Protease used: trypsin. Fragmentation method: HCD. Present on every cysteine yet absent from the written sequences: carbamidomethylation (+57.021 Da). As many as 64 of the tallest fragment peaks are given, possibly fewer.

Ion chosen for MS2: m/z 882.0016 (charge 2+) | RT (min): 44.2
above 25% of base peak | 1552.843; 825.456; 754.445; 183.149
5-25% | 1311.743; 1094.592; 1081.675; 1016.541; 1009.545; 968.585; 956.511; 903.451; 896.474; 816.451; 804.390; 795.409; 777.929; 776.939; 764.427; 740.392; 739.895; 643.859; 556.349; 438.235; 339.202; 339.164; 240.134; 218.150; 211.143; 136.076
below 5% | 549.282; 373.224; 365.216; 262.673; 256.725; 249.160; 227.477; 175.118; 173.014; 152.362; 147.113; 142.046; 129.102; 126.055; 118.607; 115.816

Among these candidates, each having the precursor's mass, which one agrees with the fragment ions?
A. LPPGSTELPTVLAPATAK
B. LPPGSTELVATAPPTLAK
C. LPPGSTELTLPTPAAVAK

C. The number of matched b and y ions is 10 for A, 10 for B and 14 for C.

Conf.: secure, 99%
Fragment assignments:
- 129.102: y1-H2O
- 147.113: y1
- 183.149: a2
- 211.143: b2
- 218.150: y2
- 240.134: PAA internal
- 339.164: PPGS internal
- 339.202: PAAV internal
- 365.216: b4
- 438.235: PTPAA internal
- 556.349: y6
- 754.445: y8
- 776.939: y16 2+
- 816.451: y17-H2O 2+
- 825.456: y17 2+
- 896.474: b9
- 968.585: y10
- 1009.545: b10
- 1081.675: y11
- 1311.743: y13
- 1552.843: y16